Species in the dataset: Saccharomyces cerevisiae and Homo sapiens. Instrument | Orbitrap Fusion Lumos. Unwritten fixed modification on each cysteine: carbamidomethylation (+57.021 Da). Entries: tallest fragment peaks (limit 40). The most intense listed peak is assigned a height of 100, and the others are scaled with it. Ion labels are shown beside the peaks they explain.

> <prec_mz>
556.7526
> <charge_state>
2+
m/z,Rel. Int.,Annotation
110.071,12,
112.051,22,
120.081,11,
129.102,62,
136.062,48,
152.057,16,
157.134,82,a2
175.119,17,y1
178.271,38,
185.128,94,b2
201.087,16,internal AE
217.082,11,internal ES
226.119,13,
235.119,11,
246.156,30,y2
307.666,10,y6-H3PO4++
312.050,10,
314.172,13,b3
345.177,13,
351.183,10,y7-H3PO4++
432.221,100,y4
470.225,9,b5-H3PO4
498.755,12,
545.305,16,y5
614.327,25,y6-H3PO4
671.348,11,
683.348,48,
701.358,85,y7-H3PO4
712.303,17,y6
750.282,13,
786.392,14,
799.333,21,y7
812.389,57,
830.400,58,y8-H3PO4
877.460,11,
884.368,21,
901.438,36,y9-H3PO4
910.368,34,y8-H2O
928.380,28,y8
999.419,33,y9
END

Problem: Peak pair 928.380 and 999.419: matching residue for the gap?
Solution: A difference of 71.039 is observed; it matches alanine (A), residue mass 71.037.

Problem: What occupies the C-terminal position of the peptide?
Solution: Arginine, R.

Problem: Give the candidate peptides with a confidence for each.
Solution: LAESS[+79.9663]IGEAR (0.99)

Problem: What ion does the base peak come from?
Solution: The peak at m/z 432.221 is y4: the last 4 residues (GEAR), charge 1+.

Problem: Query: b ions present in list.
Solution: b2 and b3.

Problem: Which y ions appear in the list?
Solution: y1, y2, y4, y5, y6, y7, y8 and y9.